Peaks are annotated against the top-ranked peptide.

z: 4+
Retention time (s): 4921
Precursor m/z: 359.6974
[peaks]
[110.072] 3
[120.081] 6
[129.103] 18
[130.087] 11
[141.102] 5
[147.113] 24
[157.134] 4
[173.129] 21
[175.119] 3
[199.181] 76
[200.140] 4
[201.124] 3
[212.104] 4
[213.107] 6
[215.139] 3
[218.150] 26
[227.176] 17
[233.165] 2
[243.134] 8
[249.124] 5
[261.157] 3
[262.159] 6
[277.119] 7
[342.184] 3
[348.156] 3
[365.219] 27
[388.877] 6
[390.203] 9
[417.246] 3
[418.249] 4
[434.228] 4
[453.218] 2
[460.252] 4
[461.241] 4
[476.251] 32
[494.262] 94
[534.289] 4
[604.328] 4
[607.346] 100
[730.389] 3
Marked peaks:
| m/z | ion |
|---|---|
| 147.113 | y1+ |
| 173.129 | a2+ |
| 129.103 | y1-H2O+ |
| 130.087 | y1-NH3+ |
| 388.877 | y10+++ |
| 120.081 | immonium F |
| 434.228 | y7++ |
| 534.289 | y9++ |
| 201.124 | b2+ |
| 110.072 | immonium H |
| 730.389 | y6+ |
Peptide: SLAPSIHGHEFIK (fairly confident, 90%)
Modifications: none; Formula: C66H102N18O18; Calculated mass: 1434.7619 Da; Error: -1.0 ppm; Protein match: DNA replication licensing factor MCM3 (MCM3, Q5ZMN2); Location: 303-315; Organism: Gallus gallus; Order taken from the database: S1-L2, S5-I6, G8-I12

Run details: The sample: organism: Gallus gallus; fraction: high-pH fraction 7. Proteins were subjected to digestion with trypsin. The peptide ions were fragmented by HCD; the mass spectrometer was Q Exactive.